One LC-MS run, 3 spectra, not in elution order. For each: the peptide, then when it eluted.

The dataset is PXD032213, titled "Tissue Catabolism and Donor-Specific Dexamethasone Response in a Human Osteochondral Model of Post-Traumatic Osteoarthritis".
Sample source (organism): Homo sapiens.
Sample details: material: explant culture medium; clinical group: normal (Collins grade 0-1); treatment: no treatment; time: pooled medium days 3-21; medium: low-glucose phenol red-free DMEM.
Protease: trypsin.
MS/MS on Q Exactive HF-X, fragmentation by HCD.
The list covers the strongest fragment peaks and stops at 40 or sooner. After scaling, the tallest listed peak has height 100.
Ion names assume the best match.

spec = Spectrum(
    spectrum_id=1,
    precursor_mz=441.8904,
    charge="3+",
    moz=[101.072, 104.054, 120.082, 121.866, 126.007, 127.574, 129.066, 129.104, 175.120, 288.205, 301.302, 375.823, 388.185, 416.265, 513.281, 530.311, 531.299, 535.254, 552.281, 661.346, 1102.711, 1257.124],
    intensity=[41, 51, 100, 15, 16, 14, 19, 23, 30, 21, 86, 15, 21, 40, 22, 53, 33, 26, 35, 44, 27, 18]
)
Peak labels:
120.08 → imm. F
530.31 → y4
104.05 → imm. M
661.35 → y5
101.07 → imm. Q
416.27 → y3
175.12 → y1
535.25 → b5
513.28 → y4-NH3
388.19 → b4
288.21 → y2
Peptide: KDSGFQMNQLR
Assignment confidence: 99%
Elution time: 46.2 minutes

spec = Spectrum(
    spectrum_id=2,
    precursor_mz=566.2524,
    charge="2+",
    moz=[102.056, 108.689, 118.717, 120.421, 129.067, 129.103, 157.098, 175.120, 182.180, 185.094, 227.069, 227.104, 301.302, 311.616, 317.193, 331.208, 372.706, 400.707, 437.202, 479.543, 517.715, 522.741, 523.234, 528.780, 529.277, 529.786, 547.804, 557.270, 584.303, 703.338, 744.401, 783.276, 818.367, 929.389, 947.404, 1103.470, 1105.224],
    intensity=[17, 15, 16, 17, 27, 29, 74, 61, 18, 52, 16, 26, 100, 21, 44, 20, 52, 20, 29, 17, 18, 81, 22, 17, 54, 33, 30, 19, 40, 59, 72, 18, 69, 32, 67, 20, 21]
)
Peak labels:
522.74 → y10^2
157.10 → a2
818.37 → y8
947.40 → y9
175.12 → y1
703.34 → y7
529.28 → y5
185.09 → b2
317.19 → y3
929.39 → y9-H2O
227.10 → internal-PE
523.23 → y10^2 isotope
102.06 → imm. E
Peptide: SPEDSSPDAAR
Assignment confidence: 99%
Elution time: 11.5 minutes

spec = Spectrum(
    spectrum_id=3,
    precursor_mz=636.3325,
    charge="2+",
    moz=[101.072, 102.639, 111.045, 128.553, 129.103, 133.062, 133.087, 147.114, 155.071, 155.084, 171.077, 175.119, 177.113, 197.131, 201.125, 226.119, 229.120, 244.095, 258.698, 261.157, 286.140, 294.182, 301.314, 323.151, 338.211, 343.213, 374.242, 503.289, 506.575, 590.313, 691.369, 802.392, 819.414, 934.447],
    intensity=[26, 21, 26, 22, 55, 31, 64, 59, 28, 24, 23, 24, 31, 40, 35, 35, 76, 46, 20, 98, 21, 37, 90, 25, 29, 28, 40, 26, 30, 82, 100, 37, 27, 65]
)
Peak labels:
691.37 → y6
261.16 → y2
590.31 → y5
229.12 → internal-LD
934.45 → y8
147.11 → y1
129.10 → y1-H2O
244.10 → internal-DQ
374.24 → y3
197.13 → a2
802.39 → y7-NH3
201.13 → internal-LD-CO
338.21 → b3
819.41 → y7
503.29 → y4
101.07 → imm. Q
Peptide: (pyro)-QILDQTSEINK
Assignment confidence: 99%
Elution time: 32.3 minutes